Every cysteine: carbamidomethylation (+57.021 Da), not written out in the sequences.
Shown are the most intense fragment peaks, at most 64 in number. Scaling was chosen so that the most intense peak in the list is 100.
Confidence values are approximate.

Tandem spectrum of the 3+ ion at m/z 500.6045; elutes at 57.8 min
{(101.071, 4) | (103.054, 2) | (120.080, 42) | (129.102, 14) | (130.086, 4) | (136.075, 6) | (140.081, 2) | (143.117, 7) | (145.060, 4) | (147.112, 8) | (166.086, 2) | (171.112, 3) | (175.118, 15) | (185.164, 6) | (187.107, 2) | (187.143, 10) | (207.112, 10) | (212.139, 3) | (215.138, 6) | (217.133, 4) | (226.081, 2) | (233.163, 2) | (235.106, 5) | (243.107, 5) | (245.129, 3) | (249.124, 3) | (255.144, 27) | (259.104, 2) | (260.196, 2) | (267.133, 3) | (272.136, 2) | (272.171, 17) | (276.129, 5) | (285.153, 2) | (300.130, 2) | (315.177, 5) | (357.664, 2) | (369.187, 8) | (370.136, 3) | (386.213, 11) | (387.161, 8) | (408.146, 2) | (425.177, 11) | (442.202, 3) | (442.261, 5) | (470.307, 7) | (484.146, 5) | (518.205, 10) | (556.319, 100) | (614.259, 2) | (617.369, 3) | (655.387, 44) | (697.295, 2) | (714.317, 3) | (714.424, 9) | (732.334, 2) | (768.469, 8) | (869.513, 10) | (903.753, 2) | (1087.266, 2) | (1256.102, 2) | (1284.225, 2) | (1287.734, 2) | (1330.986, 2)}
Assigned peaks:
y_1 +R 175.118
y_2 +P 272.171
y_3 +N 386.213
y_5 +GI 556.319
y_6 +V 655.387
y_7 +L 768.469
y_8 +T 869.513
b_2 +SG 145.060
b_3 +N 259.104
b_4 +Q 387.161
b_5 +M 518.205
b_7 +IT 732.334
y_2-NH3 255.144
y_3-NH3 369.187
b_4-NH3 370.136
b_6-NH3 614.259
b_7-H2O 714.317
int GI-CO 143.117
int GI 171.112
int IT-CO 187.143
int IT 215.138
int NQ 243.107
int MI 245.129
int GIN 285.153
int GNQ 300.130
imm(Q) 101.071
Rank 1: SGNQMITLVGINPR (firm)
Chemical formula: C63H110N20O20S
Precursor error: -0.6 ppm
Intensity explained: 62%
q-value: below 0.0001
Source protein: P83100 family protein (HMPREF9195_00864, A0AA87NV34)
Position in protein: 490-503
Stretches of unproven order: S1-G2, G10-I11

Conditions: Sample conditions: material: cell pellet. The proteins had been digested by trypsin. Measured on Q Exactive.